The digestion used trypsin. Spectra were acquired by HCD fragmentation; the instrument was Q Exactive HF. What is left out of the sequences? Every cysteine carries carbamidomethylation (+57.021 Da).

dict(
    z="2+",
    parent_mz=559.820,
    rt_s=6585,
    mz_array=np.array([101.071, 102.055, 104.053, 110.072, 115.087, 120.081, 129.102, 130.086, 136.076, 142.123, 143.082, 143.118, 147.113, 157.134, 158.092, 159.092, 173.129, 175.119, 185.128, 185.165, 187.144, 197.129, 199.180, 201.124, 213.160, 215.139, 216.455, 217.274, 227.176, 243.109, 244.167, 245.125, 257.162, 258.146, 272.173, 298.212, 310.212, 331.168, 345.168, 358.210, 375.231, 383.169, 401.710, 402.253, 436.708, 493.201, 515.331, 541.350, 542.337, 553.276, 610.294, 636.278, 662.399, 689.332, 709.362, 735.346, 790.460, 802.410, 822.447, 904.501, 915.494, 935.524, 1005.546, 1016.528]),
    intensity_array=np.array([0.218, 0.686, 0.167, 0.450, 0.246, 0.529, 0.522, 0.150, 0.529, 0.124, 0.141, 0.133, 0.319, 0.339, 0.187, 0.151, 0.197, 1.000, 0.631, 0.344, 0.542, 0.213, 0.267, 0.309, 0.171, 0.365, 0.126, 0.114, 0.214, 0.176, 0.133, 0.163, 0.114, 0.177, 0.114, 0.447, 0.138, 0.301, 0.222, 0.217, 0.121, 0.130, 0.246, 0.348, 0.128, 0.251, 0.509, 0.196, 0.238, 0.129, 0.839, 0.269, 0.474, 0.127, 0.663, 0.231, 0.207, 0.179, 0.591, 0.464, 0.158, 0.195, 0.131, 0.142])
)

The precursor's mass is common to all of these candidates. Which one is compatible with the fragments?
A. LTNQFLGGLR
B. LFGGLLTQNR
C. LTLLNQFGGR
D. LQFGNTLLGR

It is A, LTNQFLGGLR.

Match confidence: confident, 99%
Identified fragments: imm. Q at 101.071, imm. F at 120.081, y1-NH3 at 158.092, y1 at 175.119, a2 at 187.144, b2-H2O at 197.129, b2 at 215.139, y5 at 515.331, y6 at 662.399, y7 at 790.460, y8 at 904.501, y9 at 1005.546